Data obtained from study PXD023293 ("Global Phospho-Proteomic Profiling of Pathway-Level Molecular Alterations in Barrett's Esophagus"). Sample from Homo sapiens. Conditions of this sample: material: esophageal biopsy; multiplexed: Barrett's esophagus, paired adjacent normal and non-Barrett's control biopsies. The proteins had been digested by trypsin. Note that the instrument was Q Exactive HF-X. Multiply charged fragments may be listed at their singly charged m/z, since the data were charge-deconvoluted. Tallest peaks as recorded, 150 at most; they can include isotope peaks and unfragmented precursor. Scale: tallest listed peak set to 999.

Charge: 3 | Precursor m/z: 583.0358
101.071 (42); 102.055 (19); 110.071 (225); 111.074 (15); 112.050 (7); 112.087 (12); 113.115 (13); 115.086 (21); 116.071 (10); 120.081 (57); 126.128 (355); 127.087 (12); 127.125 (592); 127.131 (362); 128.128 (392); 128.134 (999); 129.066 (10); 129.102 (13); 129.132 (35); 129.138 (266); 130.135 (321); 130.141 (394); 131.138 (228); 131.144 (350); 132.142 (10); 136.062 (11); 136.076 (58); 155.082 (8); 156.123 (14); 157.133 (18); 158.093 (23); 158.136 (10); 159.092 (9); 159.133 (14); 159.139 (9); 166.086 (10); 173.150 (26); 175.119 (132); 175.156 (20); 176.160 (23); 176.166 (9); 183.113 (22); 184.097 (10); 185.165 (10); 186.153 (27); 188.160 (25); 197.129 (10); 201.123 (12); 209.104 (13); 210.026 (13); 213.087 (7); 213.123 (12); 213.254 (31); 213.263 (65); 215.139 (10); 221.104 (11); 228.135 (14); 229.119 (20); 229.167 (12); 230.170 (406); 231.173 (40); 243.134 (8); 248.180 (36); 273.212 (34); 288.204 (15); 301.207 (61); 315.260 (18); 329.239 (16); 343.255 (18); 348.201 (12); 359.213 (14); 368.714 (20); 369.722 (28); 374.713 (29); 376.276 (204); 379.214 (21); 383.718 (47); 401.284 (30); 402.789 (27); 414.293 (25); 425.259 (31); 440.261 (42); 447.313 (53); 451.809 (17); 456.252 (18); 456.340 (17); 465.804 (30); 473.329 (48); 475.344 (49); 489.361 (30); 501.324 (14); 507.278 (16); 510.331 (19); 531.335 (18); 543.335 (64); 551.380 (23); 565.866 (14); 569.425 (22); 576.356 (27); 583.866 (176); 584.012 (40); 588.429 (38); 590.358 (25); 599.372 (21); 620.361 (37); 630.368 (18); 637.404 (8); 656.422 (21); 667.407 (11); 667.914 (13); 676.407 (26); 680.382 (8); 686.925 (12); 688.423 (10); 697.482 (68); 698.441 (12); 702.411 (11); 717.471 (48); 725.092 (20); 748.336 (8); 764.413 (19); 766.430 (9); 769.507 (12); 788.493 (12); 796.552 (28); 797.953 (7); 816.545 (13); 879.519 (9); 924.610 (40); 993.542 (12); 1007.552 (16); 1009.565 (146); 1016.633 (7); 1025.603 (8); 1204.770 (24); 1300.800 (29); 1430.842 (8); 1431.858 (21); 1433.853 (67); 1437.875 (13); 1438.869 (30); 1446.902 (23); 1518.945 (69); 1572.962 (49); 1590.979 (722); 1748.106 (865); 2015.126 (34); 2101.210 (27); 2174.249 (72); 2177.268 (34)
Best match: [TMT6plex]-ALESALK[TMT6plex]EAK[TMT6plex] (strong)
Chemical formula: C70[13C]12H142N15[15N]3O22
Calculated monoisotopic mass: 1746.0860 Da
Precursor mass error: -0.2 ppm
Neutral mass: 1746.086 Da
Residues the ladder does not order: A5-K7
Peak labels: 376.28 (y(1)), 447.31 (y(2)), 576.36 (y(3)), 1204.77 (y(7)), 667.41 (y(8)²⁺), 1446.90 (y(9)), 301.21 (b(1)), 414.29 (b(2)), 543.34 (b(3)), 630.37 (b(4)), 1300.80 (b(8)), 273.21 (a(1)), 102.06 (immonium E), 230.17 (cleaved tag), 126.13 (reporter), 127.13 (reporter), 127.13 (reporter), 128.13 (reporter), 128.13 (reporter), 129.13 (reporter), 129.14 (reporter), 130.14 (reporter), 130.14 (reporter), 131.14 (reporter), 131.14 (reporter), 132.14 (reporter iso1), 231.17 (cleaved tag iso1), 667.91 (y(8)²⁺ iso1)